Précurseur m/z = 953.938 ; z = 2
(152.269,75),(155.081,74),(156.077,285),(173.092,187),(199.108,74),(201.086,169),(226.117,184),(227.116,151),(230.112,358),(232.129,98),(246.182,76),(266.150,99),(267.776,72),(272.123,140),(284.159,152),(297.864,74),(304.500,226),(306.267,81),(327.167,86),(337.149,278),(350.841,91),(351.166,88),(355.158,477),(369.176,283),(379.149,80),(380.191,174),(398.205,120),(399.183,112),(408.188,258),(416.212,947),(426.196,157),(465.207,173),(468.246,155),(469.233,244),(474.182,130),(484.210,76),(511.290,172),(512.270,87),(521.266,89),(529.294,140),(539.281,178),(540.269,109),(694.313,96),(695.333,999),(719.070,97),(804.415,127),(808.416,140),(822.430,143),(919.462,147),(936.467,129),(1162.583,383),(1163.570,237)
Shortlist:
* EAATQEDPEQLPELEAH (prob. 99%)
PTMs: none
Elemental formula: C80H123N21O33
Calculated mass: 1905.8592 Da
Matched intensity: 39%
Bonds covered: 9 of 16
Species: Homo sapiens
Fragment annotation:
- y(1), 156.077
- a(2), 173.092
- b(2), 201.086
- y(2), 227.116
- b(3), 272.123
- b(4)-18, 355.158
- internal PEQL, 468.246
- y(4), 469.233
- internal TQED, 474.182
- b(5)-17, 484.210
- y(6), 695.333
- y(7), 808.416
- y(8)-17, 919.462
- y(8), 936.467
- y(10), 1162.583

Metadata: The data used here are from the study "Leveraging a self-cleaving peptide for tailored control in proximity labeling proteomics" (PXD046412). The sample is from Homo sapiens. Sample conditions: material: cells; extract: streptavidin pull-down of biotinylated proteins. Protein digestion was performed with trypsin. Acquisition instrument: Q Exactive HF. Note that fragments of known charge are reported as if singly charged.